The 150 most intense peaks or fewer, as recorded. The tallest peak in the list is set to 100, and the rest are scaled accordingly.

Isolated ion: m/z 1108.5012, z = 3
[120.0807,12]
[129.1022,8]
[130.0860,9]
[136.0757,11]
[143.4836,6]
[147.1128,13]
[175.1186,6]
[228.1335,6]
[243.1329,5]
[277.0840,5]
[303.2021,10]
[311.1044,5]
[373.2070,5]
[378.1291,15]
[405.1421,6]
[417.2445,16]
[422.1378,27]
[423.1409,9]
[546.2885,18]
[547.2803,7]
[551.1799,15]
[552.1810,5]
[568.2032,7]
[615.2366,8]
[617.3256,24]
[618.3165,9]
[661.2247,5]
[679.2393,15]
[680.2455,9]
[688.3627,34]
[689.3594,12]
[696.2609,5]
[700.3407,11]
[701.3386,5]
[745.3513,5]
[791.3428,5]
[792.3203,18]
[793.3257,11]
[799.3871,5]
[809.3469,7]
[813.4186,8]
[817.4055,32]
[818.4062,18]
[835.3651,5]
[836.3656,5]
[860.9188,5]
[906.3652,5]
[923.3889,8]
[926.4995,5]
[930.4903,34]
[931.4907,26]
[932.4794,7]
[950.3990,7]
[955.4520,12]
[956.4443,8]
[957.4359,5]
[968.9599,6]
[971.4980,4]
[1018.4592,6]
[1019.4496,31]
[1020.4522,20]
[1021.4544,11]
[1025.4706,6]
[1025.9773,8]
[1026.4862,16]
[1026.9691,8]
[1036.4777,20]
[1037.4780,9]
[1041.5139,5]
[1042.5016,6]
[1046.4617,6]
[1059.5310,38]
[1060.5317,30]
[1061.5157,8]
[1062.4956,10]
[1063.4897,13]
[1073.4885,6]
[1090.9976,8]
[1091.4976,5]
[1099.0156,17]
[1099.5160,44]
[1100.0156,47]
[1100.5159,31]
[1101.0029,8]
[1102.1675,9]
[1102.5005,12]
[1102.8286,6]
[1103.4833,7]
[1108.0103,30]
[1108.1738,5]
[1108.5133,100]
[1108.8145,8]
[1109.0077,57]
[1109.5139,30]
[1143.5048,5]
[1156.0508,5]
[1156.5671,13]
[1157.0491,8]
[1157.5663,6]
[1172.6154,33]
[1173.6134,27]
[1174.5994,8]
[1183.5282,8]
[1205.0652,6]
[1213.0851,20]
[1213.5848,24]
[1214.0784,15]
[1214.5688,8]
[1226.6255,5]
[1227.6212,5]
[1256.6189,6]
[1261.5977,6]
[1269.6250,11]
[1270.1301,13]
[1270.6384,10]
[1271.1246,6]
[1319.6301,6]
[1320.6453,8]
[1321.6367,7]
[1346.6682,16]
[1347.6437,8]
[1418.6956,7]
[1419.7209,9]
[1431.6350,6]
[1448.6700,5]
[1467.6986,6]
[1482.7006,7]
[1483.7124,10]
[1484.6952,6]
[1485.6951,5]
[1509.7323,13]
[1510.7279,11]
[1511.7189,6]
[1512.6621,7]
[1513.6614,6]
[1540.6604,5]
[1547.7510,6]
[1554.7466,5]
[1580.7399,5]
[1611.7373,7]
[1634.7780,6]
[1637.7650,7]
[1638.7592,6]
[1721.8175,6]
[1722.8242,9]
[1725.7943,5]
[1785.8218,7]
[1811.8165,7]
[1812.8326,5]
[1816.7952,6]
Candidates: no confident match

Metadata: Sample from Caenorhabditis elegans. Conditions of this sample: treatment: BS3 cross-linking; dose: 0.5 mM BS3; extract: in-gel trypsin digest of cross-linked bands. Digest: trypsin. MS/MS acquired on Orbitrap Ascend.